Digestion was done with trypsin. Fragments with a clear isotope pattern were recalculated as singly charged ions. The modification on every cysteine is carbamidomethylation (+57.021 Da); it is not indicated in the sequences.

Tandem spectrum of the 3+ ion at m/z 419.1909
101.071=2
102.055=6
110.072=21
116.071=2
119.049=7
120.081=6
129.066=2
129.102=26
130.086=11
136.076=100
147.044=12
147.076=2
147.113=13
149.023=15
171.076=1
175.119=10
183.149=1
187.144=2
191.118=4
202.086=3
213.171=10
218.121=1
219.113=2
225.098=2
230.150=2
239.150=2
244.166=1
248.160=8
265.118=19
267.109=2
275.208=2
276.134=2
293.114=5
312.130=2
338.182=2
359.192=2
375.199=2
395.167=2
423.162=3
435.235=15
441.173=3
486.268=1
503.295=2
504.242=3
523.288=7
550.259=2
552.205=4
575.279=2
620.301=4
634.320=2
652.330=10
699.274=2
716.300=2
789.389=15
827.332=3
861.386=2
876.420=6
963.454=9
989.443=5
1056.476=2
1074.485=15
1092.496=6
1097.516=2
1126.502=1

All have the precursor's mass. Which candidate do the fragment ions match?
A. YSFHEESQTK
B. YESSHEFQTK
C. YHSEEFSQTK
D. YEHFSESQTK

The answer is B.

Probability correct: 99%
Matched peaks:
mz,ion
101.071,imm(Q)
102.055,imm(E)
110.072,imm(H)
116.071,y2-NH3++
120.081,imm(F)
129.102,y1-H2O
130.086,y1-NH3
136.076,imm(Y)
147.113,y1
225.098,internal SH
230.150,y2-H2O
248.160,y2
265.118,a2
267.109,internal HE
276.134,internal FQ
293.114,b2
312.130,internal SSH
359.192,y3-NH3
441.173,internal ESSH
523.288,y4
634.320,y5-H2O
652.330,y5
789.389,y6
876.420,y7
963.454,y8
1074.485,y9-H2O
1092.496,y9